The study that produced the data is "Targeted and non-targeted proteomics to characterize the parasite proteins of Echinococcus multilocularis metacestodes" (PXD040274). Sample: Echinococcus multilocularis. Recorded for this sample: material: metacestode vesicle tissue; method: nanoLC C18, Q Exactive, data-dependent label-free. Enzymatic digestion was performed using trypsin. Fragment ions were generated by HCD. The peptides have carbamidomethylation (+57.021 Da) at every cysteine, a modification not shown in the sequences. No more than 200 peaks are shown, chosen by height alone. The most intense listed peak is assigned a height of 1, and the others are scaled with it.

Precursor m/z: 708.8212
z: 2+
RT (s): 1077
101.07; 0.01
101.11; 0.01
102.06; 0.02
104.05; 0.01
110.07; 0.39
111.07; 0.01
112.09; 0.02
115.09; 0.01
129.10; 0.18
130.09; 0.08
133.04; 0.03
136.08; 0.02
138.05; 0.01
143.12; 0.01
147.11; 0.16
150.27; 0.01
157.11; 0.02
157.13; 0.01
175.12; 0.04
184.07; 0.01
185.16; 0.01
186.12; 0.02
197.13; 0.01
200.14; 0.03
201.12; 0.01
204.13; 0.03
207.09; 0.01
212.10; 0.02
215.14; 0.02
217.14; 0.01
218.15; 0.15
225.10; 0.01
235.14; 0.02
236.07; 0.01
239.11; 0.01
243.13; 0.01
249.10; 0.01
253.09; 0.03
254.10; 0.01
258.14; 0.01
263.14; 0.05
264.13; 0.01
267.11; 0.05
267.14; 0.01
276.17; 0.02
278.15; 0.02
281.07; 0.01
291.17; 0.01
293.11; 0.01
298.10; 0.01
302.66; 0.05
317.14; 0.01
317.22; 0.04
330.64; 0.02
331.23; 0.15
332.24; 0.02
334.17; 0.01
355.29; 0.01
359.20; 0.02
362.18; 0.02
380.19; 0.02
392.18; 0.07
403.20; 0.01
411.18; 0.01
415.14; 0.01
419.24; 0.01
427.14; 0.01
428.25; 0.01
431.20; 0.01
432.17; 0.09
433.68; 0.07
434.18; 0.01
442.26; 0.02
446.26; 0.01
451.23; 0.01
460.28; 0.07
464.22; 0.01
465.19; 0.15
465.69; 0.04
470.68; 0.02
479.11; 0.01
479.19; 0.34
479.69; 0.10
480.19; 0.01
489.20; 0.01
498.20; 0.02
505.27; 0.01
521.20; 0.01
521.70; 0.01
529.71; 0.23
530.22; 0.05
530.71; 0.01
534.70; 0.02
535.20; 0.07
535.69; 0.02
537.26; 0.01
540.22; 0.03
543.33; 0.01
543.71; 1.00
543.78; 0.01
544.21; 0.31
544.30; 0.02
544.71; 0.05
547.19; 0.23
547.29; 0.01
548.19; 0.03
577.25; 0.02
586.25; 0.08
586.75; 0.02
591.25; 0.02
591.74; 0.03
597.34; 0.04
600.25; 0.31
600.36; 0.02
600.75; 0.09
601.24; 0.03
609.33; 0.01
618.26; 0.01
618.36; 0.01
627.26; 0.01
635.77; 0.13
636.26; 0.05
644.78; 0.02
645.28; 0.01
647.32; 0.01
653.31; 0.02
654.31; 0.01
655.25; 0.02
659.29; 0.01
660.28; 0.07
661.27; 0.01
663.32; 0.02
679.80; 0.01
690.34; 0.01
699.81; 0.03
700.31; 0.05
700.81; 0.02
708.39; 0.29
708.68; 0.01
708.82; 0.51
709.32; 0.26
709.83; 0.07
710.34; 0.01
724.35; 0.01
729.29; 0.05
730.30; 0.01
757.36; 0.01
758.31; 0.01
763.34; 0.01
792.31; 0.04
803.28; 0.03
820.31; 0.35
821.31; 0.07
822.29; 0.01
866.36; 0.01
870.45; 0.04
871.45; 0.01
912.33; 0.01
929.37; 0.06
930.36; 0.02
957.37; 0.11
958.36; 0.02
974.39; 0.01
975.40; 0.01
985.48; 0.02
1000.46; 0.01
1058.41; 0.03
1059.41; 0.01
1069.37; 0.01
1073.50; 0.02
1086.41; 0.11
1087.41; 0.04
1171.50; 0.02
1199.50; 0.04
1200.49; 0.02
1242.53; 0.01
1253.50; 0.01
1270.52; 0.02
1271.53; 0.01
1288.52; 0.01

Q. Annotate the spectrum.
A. y1 at 147.11; y2 at 218.15; y3 at 331.23; y4 at 460.28; y5 at 597.34; y7 at 870.45; y8 at 985.48; b2 at 317.14; b3 at 432.17; b4 at 547.19; b5 at 660.28; b5++ at 330.64; b6 at 820.31; b7 at 957.37; b7++ at 479.19; b8 at 1086.41; b8++ at 543.71; b9 at 1199.50; b9++ at 600.25; b10++ at 635.77; y1-H2O at 129.10; y1-NH3 at 130.09; y2-H2O at 200.14; y2-NH3 at 201.12; y4-H2O at 442.26; y10-H2O at 1242.53; b3-NH3 at 415.14; b6-NH3 at 803.28; b8-NH3 at 1069.37; b8-H2O++ at 534.70; b8-NH3++ at 535.20; b9-H2O++ at 591.25; b9-NH3++ at 591.74; b10-NH3 at 1253.50; b10-NH3++ at 627.26; a6 at 792.31; a7 at 929.37; a8 at 1058.41; a9 at 1171.50; p-H2O++ at 699.81; p-NH3++ at 700.31; p++ at 708.82; int(EL-CO) at 215.14; int(HE-CO) at 239.11; int(EL) at 243.13; int(HE-H2O) at 249.10; int(HE) at 267.11; int(CH) at 298.10; int(HEL-H2O) at 362.18; int(HEL) at 380.19; int(CHE) at 427.14; int(HELA) at 451.23; int(LCHE) at 540.22; imm. K at 101.11; imm. E at 102.06; imm. H at 110.07; imm. R-NH3 at 112.09; imm. C(cam) at 133.04; imm. H isotope at 111.07; y3 isotope at 332.24; b7++ isotope at 479.69; b7++ 2nd isotope at 480.19; b8-NH3++ isotope at 535.69; b8++ isotope at 544.21; b8++ 2nd isotope at 544.71; b4 isotope at 548.19; b9++ isotope at 600.75; b10++ isotope at 636.26; b5 isotope at 661.27; p-NH3++ isotope at 700.81; p++ isotope at 709.32; b6 isotope at 821.31; y7 isotope at 871.45; a8 isotope at 1059.41; b8 isotope at 1087.41

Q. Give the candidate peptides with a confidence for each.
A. RCDDLCHELAK
Assignment confidence: very high, 99%

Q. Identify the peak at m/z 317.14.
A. The signal at m/z 317.14 is annotated b2: the first 2 residues (RC), charge 1+.